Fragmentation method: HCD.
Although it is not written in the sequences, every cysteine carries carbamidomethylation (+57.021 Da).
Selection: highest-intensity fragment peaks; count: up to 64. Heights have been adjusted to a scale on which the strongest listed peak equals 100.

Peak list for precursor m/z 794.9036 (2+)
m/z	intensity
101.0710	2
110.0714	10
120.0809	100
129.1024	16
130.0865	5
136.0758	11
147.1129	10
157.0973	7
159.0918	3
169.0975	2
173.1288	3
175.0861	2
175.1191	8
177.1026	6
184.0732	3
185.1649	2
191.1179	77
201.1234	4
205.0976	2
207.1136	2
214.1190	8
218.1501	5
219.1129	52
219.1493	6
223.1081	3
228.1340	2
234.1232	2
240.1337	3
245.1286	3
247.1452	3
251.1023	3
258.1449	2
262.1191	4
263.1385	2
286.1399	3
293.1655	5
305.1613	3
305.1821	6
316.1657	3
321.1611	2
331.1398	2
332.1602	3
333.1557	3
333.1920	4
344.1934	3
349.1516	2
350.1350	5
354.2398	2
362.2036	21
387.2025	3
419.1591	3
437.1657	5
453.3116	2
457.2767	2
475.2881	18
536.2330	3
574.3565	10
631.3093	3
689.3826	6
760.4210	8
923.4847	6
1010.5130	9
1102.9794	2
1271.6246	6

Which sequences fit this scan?
AFVGGFSYADVLGSAK [confident, 99%]

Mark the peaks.
Imm-F at 120.08, y1-H2O at 129.10, y1-NH3 at 130.09, Imm-Y at 136.08, y1 at 147.11, internal VG at 157.10, internal GF-CO at 177.10, a2 at 191.12, y2-NH3 at 201.12, internal GF at 205.10, internal VGG at 214.12, y2 at 218.15, b2 at 219.11, internal FV-CO at 219.15, internal SY-CO at 223.11, internal LGS-H2O at 240.13, internal FV at 247.15, internal SY at 251.10, internal LGS at 258.14, internal GGF at 262.12, internal ADV at 286.14, y3 at 305.18, y4-H2O at 344.19, internal GGFS at 349.15, internal YAD at 350.14, y4 at 362.20, internal SYAD at 437.17, y5-H2O at 457.28, y5 at 475.29, y6 at 574.36, y7 at 689.38, y8 at 760.42, y9 at 923.48, y10 at 1010.51, y13 at 1271.62